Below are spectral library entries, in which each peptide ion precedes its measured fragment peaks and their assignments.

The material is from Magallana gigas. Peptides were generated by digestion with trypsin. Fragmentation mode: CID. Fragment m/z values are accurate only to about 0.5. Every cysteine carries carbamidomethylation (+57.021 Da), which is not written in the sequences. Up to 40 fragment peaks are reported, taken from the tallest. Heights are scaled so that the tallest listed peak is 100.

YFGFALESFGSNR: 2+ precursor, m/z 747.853
Peak: 283.16 / 20 a2
Peak: 311.22 / 17 b2
Peak: 368.27 / 17 b3
Peak: 433.24 / 36 y4
Peak: 487.24 / 19 a4
Peak: 558.26 / 23 a5
Peak: 561.24 / 30
Peak: 580.25 / 36 y5
Peak: 586.25 / 20 b5
Peak: 658.40 / 18
Peak: 666.40 / 17 y12++
Peak: 667.31 / 81 y6
Peak: 668.31 / 28 y6 isotope
Peak: 671.27 / 21
Peak: 674.40 / 24
Peak: 699.35 / 36 b6
Peak: 716.68 / 16
Peak: 730.52 / 49
Peak: 735.78 / 20
Peak: 739.05 / 100 p-H2O++
Peak: 739.91 / 23
Peak: 787.47 / 17
Peak: 796.34 / 87 y7
Peak: 797.32 / 33 y7 isotope
Peak: 821.25 / 20
Peak: 828.44 / 35 b7
Peak: 829.54 / 21 b7 isotope
Peak: 856.70 / 18
Peak: 857.49 / 17
Peak: 909.36 / 76 y8
Peak: 910.44 / 38 y8 isotope
Peak: 915.44 / 19 b8
Peak: 916.43 / 22
Peak: 921.75 / 29
Peak: 936.62 / 30
Peak: 949.75 / 18
Peak: 980.37 / 80 y9
Peak: 981.43 / 37 y9 isotope
Peak: 1184.45 / 59 y11
Peak: 1185.47 / 34 y11 isotope
Confidence: near certain

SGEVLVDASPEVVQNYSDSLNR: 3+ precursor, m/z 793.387
Peak: 486.33 / 17 b5
Peak: 489.31 / 13 y4
Peak: 585.35 / 54 b6
Peak: 586.39 / 11
Peak: 604.32 / 11 y5
Peak: 691.43 / 39 y6
Peak: 692.42 / 24
Peak: 698.37 / 11
Peak: 700.43 / 14 b7
Peak: 752.21 / 14
Peak: 753.30 / 14
Peak: 759.27 / 41
Peak: 761.15 / 76 y13++
Peak: 761.94 / 15
Peak: 763.35 / 11
Peak: 771.37 / 35 b8
Peak: 772.43 / 21 b8 isotope
Peak: 781.92 / 34
Peak: 804.58 / 18 y14++
Peak: 840.36 / 14
Peak: 844.74 / 44 b16++
Peak: 854.46 / 18 y7
Peak: 858.49 / 30 b9
Peak: 859.51 / 17 b9 isotope
Peak: 888.12 / 16 b17++
Peak: 889.12 / 27
Peak: 897.59 / 100 y16++
Peak: 898.51 / 20
Peak: 938.70 / 20
Peak: 947.19 / 44 y17++
Peak: 948.08 / 16
Peak: 954.80 / 13
Peak: 968.46 / 34 y8
Peak: 969.55 / 11 y8 isotope
Peak: 1003.64 / 18 y18++
Peak: 1004.51 / 11
Peak: 1045.43 / 17 b20++
Peak: 1096.54 / 21 y9
Peak: 1097.56 / 15 y9 isotope
Peak: 1183.68 / 19 b12
Confidence: near certain

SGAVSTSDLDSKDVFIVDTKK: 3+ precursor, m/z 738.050
Peak: 504.40 / 5
Peak: 590.35 / 6
Peak: 632.45 / 7 b13++
Peak: 666.70 / 15 y18+++
Peak: 681.16 / 26
Peak: 681.92 / 9
Peak: 690.31 / 7
Peak: 703.43 / 7 y6
Peak: 704.27 / 13
Peak: 705.49 / 5
Peak: 706.53 / 15
Peak: 709.53 / 7
Peak: 712.34 / 11
Peak: 720.33 / 6
Peak: 721.25 / 7
Peak: 722.30 / 5
Peak: 725.78 / 6
Peak: 726.70 / 9
Peak: 728.68 / 6
Peak: 729.66 / 18
Peak: 754.70 / 5 y13++
Peak: 804.61 / 6
Peak: 812.13 / 8 b16++ or y14++
Peak: 842.34 / 12
Peak: 850.60 / 8 y7
Peak: 851.51 / 6 y7 isotope
Peak: 855.77 / 16 y15++
Peak: 875.23 / 5
Peak: 899.68 / 12
Peak: 906.23 / 21 y16++
Peak: 907.24 / 10
Peak: 923.22 / 13
Peak: 924.12 / 6
Peak: 940.72 / 6
Peak: 949.73 / 100 y8 or y17++
Peak: 950.60 / 42
Peak: 999.27 / 20 y18++
Peak: 1000.28 / 7
Peak: 1034.72 / 5 y19++
Peak: 1048.46 / 5
Confidence: near certain